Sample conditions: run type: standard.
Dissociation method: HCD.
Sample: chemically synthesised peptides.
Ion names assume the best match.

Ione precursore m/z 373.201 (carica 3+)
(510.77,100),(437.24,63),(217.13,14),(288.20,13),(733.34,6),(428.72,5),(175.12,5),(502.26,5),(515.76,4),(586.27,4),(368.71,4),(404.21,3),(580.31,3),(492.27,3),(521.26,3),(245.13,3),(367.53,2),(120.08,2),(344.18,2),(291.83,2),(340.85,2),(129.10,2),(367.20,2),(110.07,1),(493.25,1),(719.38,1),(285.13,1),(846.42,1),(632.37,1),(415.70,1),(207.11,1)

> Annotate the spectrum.
175.12 (y1 +R), 288.20 (y2 +I), 580.31 (y4 +YE), 368.71 (y5 2+ +R), 437.24 (y6 2+ +H), 291.83 (y6 3+), 510.77 (y7 2+ +F), 340.85 (y7 3+), 245.13 (b2 +PF), 415.70 (b6 2+), 719.38 (y5-NH3), 428.72 (y6-NH3 2+), 502.26 (y7-NH3 2+), 521.26 (b4-NH3), 217.13 (a2), 367.20 (parent-H2O 3+), 367.53 (parent-NH3 3+), 285.13 (internal FH), 586.27 (internal HRYE), 110.07 (immonium H), 120.08 (immonium F)

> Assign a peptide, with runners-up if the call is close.
PFHRYEIR
ID confidence: secure
Close rivals: none